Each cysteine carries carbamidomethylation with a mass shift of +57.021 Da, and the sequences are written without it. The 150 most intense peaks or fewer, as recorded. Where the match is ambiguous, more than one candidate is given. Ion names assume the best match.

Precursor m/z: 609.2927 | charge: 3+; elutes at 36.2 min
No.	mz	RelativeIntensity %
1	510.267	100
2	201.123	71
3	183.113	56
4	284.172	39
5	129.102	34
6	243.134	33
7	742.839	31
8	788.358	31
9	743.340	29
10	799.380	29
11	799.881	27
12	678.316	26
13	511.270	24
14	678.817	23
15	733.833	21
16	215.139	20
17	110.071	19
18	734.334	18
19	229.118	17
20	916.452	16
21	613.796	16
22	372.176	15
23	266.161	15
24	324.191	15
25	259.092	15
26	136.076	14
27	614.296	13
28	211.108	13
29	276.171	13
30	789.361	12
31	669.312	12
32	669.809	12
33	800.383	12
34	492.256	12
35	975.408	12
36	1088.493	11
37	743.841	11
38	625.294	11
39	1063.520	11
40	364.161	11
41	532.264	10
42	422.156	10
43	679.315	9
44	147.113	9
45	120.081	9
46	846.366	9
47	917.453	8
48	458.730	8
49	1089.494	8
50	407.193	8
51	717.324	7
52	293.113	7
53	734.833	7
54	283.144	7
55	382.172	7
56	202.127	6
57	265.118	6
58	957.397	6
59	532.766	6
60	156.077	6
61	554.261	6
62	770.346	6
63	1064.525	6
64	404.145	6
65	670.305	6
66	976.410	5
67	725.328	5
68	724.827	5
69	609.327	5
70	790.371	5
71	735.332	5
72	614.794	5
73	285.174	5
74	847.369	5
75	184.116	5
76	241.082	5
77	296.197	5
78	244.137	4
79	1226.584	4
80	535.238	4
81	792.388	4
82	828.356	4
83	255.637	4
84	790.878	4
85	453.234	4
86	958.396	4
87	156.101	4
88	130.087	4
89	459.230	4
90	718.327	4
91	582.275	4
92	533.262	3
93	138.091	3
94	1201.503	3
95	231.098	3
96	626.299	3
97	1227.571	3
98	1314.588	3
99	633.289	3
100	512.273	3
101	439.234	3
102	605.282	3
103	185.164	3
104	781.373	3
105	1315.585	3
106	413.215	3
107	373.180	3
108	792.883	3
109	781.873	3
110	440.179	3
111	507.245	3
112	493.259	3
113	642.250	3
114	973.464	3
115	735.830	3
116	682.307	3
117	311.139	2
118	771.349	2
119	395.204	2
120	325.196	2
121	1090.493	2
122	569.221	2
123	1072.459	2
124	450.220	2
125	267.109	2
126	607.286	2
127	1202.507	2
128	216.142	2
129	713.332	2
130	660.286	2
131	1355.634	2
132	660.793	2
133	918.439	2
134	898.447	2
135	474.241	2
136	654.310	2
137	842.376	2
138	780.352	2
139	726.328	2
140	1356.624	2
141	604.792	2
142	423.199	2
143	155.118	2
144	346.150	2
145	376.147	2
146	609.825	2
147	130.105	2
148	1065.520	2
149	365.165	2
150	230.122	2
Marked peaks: 147.113 y1 | 284.172 y2 | 413.215 y3 | 510.267 y4 | 255.637 y4++ | 625.294 y5 | 788.358 y6 | 916.452 y7 | 458.730 y7++ | 1063.520 y8 | 532.264 y8++ | 1226.584 y9 | 613.796 y9++ | 1355.634 y10 | 678.316 y10++ | 742.839 y11++ | 799.380 y12++ | 229.118 b2 | 129.102 y1-H2O | 130.087 y1-NH3 | 266.161 y2-H2O | 395.204 y3-H2O | 492.256 y4-H2O | 607.286 y5-H2O | 770.346 y6-H2O | 898.447 y7-H2O | 450.220 y7-NH3++ | 604.792 y9-H2O++ | 605.282 y9-NH3++ | 669.312 y10-H2O++ | 733.833 y11-H2O++ | 211.108 b2-H2O | 324.191 b3-H2O | 453.234 b4-H2O | 582.275 b5-H2O | 201.123 a2 | 215.139 internal-LE-CO | 231.098 internal-EE-CO | 241.082 internal-EE-H2O | 243.134 internal-LE | 259.092 internal-EE | 265.118 internal-EY-CO | 267.109 internal-EH | 276.171 internal-FK | 283.144 internal-YF-CO | 293.113 internal-EY | 311.139 internal-YF | 346.150 internal-PEH-H2O | 364.161 internal-PEH | 372.176 internal-LEE | 376.147 internal-YDP | 404.145 internal-EEY-H2O | 407.193 internal-KYD | 422.156 internal-EEY | 439.234 internal-YFK | 440.179 internal-EYF | 535.238 internal-LEEY | 554.261 internal-FKYD | 569.221 internal-EEYF | 110.071 Imm-H | 120.081 Imm-F | 136.076 Imm-Y | 130.105 y1-H2O 13C | 202.127 a2 13C | 216.142 internal-LE-CO 13C | 230.122 b2 13C | 244.137 internal-LE 13C | 285.174 y2 13C | 325.196 b3-H2O 13C | 365.165 internal-PEH 13C | 373.180 internal-LEE 13C | 459.230 y7++ 13C | 493.259 y4-H2O 13C | 511.270 y4 13C | 512.273 y4 13C2 | 532.766 y8++ 13C | 614.296 y9++ 13C | 614.794 y9++ 13C2 | 626.299 y5 13C | 669.809 y10-H2O++ 13C | 670.305 y10-H2O++ 13C2 | 678.817 y10++ 13C | 679.315 y10++ 13C2 | 734.334 y11-H2O++ 13C | 734.833 y11-H2O++ 13C2 | 735.332 y11-H2O++ 13C3 | 743.340 y11++ 13C | 743.841 y11++ 13C2 | 771.349 y6-H2O 13C | 789.361 y6 13C | 790.371 y6 13C2 | 799.881 y12++ 13C | 800.383 y12++ 13C2 | 917.453 y7 13C | 1064.525 y8 13C | 1065.520 y8 13C2
Peptide candidates:
1. EVLEEYFKYDPEHK, secure, 99%
Modifications: none | Theoretical neutral mass: 1824.8570 Da | Bonds covered: 12 of 13 | Residues whose order the peaks leave open: E1-V2

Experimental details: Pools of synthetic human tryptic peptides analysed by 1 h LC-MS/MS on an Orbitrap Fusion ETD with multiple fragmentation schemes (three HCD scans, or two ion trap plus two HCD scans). Sample conditions: run type: standard. Peptide fragmentation: HCD. Source: synthetic peptides.